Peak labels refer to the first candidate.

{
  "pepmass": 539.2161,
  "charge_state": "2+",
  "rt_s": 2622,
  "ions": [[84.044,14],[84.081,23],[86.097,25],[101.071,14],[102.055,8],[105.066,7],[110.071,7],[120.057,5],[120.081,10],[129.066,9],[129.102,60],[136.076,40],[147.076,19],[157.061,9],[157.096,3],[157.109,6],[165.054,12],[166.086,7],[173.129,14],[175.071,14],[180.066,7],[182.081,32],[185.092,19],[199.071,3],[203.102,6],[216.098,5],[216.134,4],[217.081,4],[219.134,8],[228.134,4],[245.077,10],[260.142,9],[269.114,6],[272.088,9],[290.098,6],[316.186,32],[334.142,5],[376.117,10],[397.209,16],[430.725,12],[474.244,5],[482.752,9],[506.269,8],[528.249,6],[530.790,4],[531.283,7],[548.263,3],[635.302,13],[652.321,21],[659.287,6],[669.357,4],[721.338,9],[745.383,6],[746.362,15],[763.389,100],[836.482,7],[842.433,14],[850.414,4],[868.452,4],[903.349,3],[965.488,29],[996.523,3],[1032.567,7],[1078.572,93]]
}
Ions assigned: 182.08 = y1 +Y, 269.11 = y2 +S, 397.21 = y3 +K, 528.25 = y4 +M, 659.29 = y5 +M, 175.07 = b2 +SS, 290.10 = b3 +D, 157.06 = b2-H2O, 272.09 = b3-H2O, 147.08 = a2, 84.04 = Imm-E-H2O, 84.08 = Imm-K-NH3, 102.06 = Imm-E, 136.08 = Imm-Y
Best candidate: SSDEMMKSY
Assignment confidence: high, 99%
Not ruled out: none
Mods: none; Molecular formula: C43H68N10O18S2; Error: +2.0 ppm; Bond coverage: 7 of 8; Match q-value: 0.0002; Source protein: DNA-dependent protein kinase catalytic subunit (PRKDC, P78527); Location: 875-883; Precursor neutral mass: 1076.418 Da; Residues whose order the peaks leave open: none

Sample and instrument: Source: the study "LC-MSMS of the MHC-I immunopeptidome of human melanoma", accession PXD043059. Source species: Homo sapiens. The sample: extract: MHC class I immunoprecipitated peptides. These peptides were analyzed without prior protease digestion. The mass spectrometer used for acquisition was orbitrap.